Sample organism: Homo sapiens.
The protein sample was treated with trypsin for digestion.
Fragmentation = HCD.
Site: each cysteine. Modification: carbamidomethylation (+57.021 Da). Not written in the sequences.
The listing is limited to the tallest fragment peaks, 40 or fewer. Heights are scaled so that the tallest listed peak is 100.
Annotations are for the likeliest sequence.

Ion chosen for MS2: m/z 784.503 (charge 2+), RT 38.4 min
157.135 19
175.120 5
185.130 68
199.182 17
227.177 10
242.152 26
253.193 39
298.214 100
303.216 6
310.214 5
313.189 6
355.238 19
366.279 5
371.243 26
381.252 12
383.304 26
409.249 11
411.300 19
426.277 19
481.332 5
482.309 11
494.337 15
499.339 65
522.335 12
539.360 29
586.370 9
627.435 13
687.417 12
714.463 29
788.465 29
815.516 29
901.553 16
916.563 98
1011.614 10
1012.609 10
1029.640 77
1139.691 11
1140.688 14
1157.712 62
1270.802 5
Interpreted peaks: 157.14 [a2], 185.13 [b2], 199.18 [internal LI-CO], 227.18 [internal LI], 242.15 [internal IQ], 298.21 [b3], 303.22 [y2], 313.19 [internal SKP], 355.24 [internal LIQ], 383.30 [a4], 411.30 [b4], 426.28 [internal ALIQ], 481.33 [y4-H2O], 482.31 [y4-NH3], 499.34 [y4], 522.34 [b5-NH3], 539.36 [b5], 627.44 [y5], 714.46 [y6], 815.52 [y7], 916.56 [y8], 1029.64 [y9], 1139.69 [y10-H2O], 1140.69 [y10-NH3], 1157.71 [y10], 1270.80 [y11]
Candidate: LALIQITTSKPVRK
P(correct): 0.99
Chemical formula: C71H130N20O19 | Monoisotopic mass: 1566.9821 Da | Explained intensity: 80% | Backbone bonds with an ion: 10 of 13 | Organism: Homo sapiens